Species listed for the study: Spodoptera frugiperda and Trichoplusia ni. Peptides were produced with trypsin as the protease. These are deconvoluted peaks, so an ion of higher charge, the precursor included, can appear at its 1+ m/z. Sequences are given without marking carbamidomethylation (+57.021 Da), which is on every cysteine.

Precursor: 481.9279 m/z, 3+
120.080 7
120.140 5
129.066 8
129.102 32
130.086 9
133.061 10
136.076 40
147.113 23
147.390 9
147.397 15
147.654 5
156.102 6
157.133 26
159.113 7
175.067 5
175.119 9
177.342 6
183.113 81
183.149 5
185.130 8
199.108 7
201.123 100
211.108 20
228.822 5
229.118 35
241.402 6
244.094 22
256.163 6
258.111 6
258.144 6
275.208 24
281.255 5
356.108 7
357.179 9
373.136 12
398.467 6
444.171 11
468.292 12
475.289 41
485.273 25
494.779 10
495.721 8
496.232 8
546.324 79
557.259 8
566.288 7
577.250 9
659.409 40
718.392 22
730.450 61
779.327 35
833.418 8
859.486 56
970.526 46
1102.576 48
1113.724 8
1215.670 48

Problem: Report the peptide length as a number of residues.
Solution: 13 residues in total.

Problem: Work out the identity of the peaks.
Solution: y1 147.113 | y2 275.208 | y4 475.289 | y5 546.324 | y6 659.409 | y7 730.450 | y8 859.486 | y10 1102.576 | y11 1215.670 | b2 229.118 | y1-H2O 129.102 | y1-NH3 130.086 | y9-NH3 970.526 | y9-H2O^2 485.273 | b2-H2O 211.108 | a2 201.123 | int. AI-CO 157.133 | int. AI 185.130 | int. DQ 244.094 | int. QE 258.111 | int. EK 258.144 | int. LDQ 357.179 | int. DQE 373.136 | int. DQEA 444.171

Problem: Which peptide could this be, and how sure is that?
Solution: EVLDQEAIAAEKK
How sure: 0.99
Competing matches: none

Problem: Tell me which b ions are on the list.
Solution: b2.